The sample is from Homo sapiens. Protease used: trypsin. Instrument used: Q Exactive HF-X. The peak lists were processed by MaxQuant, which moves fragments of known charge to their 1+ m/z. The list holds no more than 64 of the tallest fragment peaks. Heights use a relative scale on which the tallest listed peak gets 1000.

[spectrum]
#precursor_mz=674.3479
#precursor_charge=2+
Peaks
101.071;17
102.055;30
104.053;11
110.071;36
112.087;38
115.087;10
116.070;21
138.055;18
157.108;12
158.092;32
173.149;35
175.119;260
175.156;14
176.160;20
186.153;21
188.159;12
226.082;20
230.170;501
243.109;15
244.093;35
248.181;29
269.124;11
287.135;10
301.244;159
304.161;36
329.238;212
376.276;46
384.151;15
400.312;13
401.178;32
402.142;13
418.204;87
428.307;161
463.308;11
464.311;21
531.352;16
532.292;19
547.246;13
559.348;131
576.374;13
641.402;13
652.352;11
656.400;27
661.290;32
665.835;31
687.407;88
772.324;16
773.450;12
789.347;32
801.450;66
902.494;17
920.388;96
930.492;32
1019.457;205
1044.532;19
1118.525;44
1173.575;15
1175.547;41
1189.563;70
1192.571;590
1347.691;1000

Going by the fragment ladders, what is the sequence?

For the precursor at m/z 674.3479 in charge state 2+, the neutral mass is 1346.681 Da.

The y series is read from the C-terminus and starts from water plus a proton (19.018):
y1 175.119: +156.101 = R
y2 304.161: +129.042 = E
y3 418.204: +114.043 = N
y4 547.246: +129.042 = E
y5 661.290: +114.044 = N
y6 789.347: +128.057 = Q
y7 920.388: +131.041 = M
y8 1019.457: +99.069 = V
MH+ exceeds the last y ion by 328.23, corresponding to V with the terminal +229.16

The b series is read from the N-terminus and starts from a proton (1.007):
b1 329.238: +328.231 = V with the terminal +229.16
b2 428.307: +99.069 = V
b3 559.348: +131.041 = M
b4 687.407: +128.059 = Q
b5 801.450: +114.043 = N
b6 930.492: +129.042 = E
b7 1044.532: +114.040 = N
b8 1173.575: +129.043 = E
Step from the last b ion to MH+ less water: 156.10 = R

Peptide matched to the spectrum: (+229.16)-VVMQNENER, computed mass 1346.682 Da.

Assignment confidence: 99%
Matched peaks: 175.119 y(1), 304.161 y(2), 418.204 y(3), 547.246 y(4), 661.290 y(5), 789.347 y(6), 920.388 y(7), 1019.457 y(8), 329.238 b(1), 428.307 b(2), 559.348 b(3), 687.407 b(4), 801.450 b(5), 930.492 b(6), 1044.532 b(7), 1173.575 b(8), 157.108 y(1)-H2O, 158.092 y(1)-NH3, 287.135 y(2)-NH3, 401.178 y(3)-NH3, 772.324 y(6)-NH3, 301.244 a(1), 400.312 a(2), 531.352 a(3), 773.450 a(5), 902.494 a(6), 665.835 p-NH3++, 1347.691 p, 101.071 immonium Q, 102.055 immonium E, 104.053 immonium M, 112.087 immonium R-NH3, 230.170 whole tag